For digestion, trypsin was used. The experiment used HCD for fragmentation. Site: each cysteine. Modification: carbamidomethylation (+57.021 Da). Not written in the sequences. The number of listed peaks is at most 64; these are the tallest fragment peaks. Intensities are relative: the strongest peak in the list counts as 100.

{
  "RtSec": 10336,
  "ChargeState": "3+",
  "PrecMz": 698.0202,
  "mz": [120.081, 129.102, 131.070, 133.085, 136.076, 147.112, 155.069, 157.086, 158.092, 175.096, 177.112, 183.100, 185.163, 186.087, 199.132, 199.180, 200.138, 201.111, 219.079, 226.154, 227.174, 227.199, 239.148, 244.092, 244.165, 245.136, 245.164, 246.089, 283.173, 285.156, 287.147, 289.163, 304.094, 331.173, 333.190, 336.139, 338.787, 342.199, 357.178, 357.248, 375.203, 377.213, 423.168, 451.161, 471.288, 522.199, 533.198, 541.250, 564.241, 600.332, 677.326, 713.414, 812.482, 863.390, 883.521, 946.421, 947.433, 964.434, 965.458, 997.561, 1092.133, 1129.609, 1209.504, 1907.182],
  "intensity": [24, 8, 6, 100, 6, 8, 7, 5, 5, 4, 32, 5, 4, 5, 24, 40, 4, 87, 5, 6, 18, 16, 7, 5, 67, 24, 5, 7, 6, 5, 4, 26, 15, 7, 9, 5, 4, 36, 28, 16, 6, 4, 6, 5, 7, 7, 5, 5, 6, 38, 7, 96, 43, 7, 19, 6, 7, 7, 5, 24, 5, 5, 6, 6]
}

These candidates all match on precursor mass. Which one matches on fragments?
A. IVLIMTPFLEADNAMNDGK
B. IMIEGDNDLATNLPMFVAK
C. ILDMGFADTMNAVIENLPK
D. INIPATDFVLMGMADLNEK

Candidate C. Matched b and y ions stand at 2 for A, 2 for B, 15 for C and 1 for D.

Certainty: confident
Ion assignments: {"y1": 147.112, "y2": 244.165, "y3": 357.248, "y4": 471.288, "y5": 600.332, "y6": 713.414, "y7": 812.482, "y8": 883.521, "y9": 997.561, "b2": 227.174, "b3": 342.199, "b6": 677.326, "b8": 863.390, "b9": 964.434, "b11": 1209.504, "y1-H2O": 129.102, "y2-H2O": 226.154, "b9-H2O": 946.421, "a2": 199.180, "int. NA-CO": 158.092, "int. NA": 186.087, "int. EN": 244.092, "int. MN": 246.089, "int. NAV": 285.156, "int. DMG": 304.094, "int. DMGF": 451.161, "Imm-F": 120.081}